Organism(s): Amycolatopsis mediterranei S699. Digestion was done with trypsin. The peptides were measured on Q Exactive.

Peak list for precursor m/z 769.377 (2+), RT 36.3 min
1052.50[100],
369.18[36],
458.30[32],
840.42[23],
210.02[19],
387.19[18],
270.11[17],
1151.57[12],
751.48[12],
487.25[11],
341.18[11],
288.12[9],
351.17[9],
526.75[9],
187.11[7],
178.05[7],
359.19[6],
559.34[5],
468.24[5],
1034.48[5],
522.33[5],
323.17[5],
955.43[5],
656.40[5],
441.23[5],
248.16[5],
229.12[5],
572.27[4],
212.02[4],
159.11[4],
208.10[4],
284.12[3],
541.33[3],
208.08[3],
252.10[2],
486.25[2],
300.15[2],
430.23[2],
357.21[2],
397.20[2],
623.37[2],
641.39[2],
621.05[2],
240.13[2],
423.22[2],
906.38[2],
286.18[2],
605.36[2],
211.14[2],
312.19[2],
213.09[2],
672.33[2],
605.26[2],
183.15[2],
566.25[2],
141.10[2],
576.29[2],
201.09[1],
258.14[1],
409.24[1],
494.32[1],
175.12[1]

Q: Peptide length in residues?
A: 16 residues in total.

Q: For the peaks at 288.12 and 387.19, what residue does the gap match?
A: A gap of 99.07 fits valine (V), residue mass 99.07.

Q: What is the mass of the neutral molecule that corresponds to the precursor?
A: Result 1536.739 Da; calc: (m/z − 1.00728) × 2.

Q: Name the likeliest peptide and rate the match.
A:
  EASVVPDAPGQGPGEK, probability 0.99

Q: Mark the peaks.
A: 1052.50 y11; 369.18 b4-H2O; 840.42 y9; 387.19 b4; 270.11 b3-H2O; 1151.57 y12; 487.25 y5; 288.12 b3; 526.75 y11 2+; 187.11 int(SV); 359.19 a4; 468.24 b5-H2O; 1034.48 b11-NH3; 159.11 int(SV-CO); 284.12 int(PDA); 486.25 b5; 430.23 y4; 357.21 int(ASVV); 286.18 int(SVV); 213.09 int(PD); 672.33 y7; 576.29 y12 2+; 201.09 b2; 258.14 y2-H2O